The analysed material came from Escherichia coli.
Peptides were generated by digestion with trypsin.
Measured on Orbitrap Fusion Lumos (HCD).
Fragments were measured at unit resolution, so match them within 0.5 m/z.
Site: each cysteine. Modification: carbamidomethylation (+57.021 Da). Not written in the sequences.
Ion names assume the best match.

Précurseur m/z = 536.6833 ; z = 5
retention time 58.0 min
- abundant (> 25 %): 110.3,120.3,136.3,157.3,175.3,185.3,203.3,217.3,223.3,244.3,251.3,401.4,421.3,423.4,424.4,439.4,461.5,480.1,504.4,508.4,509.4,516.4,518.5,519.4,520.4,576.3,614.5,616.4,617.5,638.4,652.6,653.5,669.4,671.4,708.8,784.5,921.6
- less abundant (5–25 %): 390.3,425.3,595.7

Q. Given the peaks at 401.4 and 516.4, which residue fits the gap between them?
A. It works out to 115.0, which fits aspartate (D) (residue mass 115.0).

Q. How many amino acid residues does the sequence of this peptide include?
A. Its length is 24 residues.

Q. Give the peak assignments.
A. {"y1": 175.3, "a2": 223.3, "b2": 251.3, "y3": 401.4, "b4": 439.4, "y7++": 461.5, "y4": 516.4, "b5-H2O": 520.4, "y15+++": 576.3, "y16+++": 614.5, "y17+++": 638.4, "y11++": 652.6, "y5": 653.5, "b6": 669.4, "y18+++": 671.4, "y12++ or y19-H2O+++": 708.8, "y6": 784.5, "y7": 921.6}

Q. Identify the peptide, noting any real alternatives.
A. HITSVMVADGDHLLGVLHMHDLLR (almost certain)

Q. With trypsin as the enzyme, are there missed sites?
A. The peptide contains none.

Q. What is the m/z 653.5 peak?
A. What appears at m/z 653.5 is y5, namely the last 5 residues (HDLLR), charge 1+.

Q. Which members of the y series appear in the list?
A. y1, y3, y4, y5, y6, y7, y11, y15, y16, y17 and y18.